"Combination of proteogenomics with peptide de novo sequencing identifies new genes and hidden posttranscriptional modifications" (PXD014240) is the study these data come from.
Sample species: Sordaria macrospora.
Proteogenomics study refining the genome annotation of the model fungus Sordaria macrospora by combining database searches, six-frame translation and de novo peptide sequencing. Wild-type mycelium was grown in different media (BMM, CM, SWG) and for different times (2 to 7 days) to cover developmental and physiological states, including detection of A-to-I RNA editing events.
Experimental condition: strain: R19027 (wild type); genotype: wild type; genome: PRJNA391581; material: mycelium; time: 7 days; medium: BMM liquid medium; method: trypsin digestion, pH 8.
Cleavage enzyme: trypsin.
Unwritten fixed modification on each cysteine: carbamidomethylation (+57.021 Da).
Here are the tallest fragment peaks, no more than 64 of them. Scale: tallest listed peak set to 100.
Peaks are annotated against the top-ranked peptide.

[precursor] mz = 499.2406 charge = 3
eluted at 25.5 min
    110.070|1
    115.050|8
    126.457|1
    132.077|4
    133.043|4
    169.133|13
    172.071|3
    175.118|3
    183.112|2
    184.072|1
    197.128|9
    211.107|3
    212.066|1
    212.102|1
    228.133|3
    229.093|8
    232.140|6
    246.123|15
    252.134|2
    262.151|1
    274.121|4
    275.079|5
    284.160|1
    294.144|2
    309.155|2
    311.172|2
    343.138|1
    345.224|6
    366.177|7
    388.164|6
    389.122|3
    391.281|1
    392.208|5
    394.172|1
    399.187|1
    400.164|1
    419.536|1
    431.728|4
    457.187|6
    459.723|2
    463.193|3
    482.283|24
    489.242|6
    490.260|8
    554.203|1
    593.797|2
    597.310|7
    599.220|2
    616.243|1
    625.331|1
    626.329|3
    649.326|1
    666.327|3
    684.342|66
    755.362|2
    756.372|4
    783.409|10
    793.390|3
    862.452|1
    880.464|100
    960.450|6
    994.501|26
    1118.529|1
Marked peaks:
175.118  y1+ +R
232.140  y2+ +G
345.224  y3+ +I
482.283  y4+ +H
597.310  y5+ +D
684.342  y6+ +S
783.409  y7+ +V
392.208  y7++
880.464  y8+ +P
994.501  y9+ +N
115.050  b2+ +GG
229.093  b3+ +N
389.122  b4+ +C
666.327  y6-H2O+
862.452  y8-H2O+
431.728  y8-H2O++
489.242  y9-NH3++
212.066  b3-NH3+
599.220  b6-NH3+
169.133  PV-CO internal
172.071  GN internal
197.128  PV internal
212.102  NP internal
228.133  LN internal
274.121  CL internal
275.079  NC internal
284.160  PVS internal
311.172  NPV internal
366.177  DHI internal
388.164  NCL internal
399.187  PVSD internal
649.326  PVSDHI internal
110.070  imm. H
133.043  imm. C(cam)
Top hit: GGNCLNPVSDHIGR (prob. 99%)
Modified residues: only the fixed ones
Protein's organism: Sordaria macrospora
Observed mass: 1494.700 Da
Termini: one end was not made by the enzyme
Residues whose order the peaks leave open: none